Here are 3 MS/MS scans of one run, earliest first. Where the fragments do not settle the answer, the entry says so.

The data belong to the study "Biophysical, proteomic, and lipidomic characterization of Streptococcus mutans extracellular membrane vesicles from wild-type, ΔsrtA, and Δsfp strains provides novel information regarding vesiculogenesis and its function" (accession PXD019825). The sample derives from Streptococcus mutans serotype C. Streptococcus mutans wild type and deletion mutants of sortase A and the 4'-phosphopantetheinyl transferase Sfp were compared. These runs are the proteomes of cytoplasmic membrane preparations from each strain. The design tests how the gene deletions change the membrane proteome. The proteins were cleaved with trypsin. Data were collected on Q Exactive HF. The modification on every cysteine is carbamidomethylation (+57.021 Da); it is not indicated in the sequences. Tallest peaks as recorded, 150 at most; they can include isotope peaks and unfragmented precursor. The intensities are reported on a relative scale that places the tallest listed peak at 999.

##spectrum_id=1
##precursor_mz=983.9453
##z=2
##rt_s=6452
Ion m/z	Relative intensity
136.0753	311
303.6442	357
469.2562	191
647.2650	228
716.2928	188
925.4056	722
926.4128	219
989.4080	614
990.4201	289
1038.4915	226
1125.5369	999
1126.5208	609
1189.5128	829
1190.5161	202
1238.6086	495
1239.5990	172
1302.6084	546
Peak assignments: 136.0753 = immonium Y, 469.2562 = y3, 647.2650 = b6-H2O, 989.4080 = y9, 990.4201 = y9 isotope, 1125.5369 = y11-CH4SO, 1189.5128 = y11, 1190.5161 = y11 isotope, 1238.6086 = y12-CH4SO, 1302.6084 = y12
Potential peptides:
* GDDYTIISIGGM(ox)GSDFFR	60%

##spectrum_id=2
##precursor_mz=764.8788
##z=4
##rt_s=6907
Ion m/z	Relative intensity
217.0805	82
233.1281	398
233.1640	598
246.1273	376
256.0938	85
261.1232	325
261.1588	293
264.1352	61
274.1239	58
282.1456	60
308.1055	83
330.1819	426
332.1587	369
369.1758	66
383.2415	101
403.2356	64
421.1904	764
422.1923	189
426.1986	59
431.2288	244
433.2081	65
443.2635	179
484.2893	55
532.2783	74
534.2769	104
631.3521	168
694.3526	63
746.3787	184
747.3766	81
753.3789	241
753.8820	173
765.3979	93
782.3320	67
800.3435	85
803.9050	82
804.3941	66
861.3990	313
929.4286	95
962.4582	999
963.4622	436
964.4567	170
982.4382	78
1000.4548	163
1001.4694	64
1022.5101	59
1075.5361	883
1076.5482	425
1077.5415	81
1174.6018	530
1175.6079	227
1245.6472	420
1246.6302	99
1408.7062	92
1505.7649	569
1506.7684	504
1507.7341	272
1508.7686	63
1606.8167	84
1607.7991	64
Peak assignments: 217.0805 = internal SE, 233.1281 = internal PY-CO, 233.1640 = a2, 261.1232 = internal PY, 261.1588 = b2, 308.1055 = internal FC, 332.1587 = internal PYA, 383.2415 = y3, 421.1904 = b3, 422.1923 = b3 isotope, 431.2288 = internal PYAV, 433.2081 = internal TPYA, 484.2893 = y4, 534.2769 = b4, 631.3521 = y5, 746.3787 = y6, 747.3766 = y6 isotope, 753.3789 = y13++, 753.8820 = y13++ isotope, 803.9050 = y14++, 861.3990 = y7, 962.4582 = y8, 963.4622 = y8 isotope, 1075.5361 = y9, 1076.5482 = y9 isotope, 1174.6018 = y10, 1175.6079 = y10 isotope, 1245.6472 = y11, 1408.7062 = y12, 1505.7649 = y13, 1506.7684 = y13 isotope, 1606.8167 = y14
Potential peptides:
* LFCIPTTSGTGSEVTPYAVITDDFTHVK	99%
Protein's organism: Streptococcus mutans
Residues whose order the peaks leave open: L1-F2, P5-V14, H26-K28

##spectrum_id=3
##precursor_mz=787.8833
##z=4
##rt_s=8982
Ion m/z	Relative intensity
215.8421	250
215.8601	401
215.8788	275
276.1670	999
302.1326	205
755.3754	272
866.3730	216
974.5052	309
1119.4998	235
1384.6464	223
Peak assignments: 276.1670 = y2, 755.3754 = y7, 866.3730 = b8, 1119.4998 = b11-H2O, 1384.6464 = y13
Potential peptides:
* VQADYTGMLGTVMNALVMADALQHAGVDTR	60%